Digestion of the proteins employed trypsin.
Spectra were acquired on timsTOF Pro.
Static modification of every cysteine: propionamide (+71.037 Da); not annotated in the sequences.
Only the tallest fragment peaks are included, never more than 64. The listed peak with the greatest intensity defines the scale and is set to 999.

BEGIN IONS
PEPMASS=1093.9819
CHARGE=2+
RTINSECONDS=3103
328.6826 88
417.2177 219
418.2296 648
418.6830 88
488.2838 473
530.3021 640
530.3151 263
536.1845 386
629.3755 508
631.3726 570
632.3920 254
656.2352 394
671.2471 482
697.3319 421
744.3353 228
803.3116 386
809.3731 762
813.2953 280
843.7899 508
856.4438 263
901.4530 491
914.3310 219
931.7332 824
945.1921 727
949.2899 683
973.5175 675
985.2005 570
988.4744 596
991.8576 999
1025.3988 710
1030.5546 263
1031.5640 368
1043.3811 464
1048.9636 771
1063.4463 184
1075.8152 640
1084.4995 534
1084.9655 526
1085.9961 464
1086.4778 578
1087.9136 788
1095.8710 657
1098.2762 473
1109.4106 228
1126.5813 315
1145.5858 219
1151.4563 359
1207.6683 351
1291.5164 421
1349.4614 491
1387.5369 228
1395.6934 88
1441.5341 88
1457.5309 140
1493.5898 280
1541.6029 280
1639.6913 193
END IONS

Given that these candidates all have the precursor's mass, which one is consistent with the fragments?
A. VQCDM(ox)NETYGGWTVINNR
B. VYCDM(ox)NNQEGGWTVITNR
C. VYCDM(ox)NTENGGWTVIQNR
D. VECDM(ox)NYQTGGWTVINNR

C
Matching the b and y ions to the spectrum gives 0 for A, 1 for B, 9 for C and 0 for D.

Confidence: 0.99
Identified fragments: 809.3731 -> y14-H2O 2+, 973.5175 -> y8, 530.3021 -> y4, 1084.9655 -> precursor-H2O 2+, 629.3755 -> y5, 1043.3811 -> b8, 1126.5813 -> y10-H2O, 813.2953 -> b6, 1030.5546 -> y9, 417.2177 -> y3, 914.3310 -> b7, 1457.5309 -> b12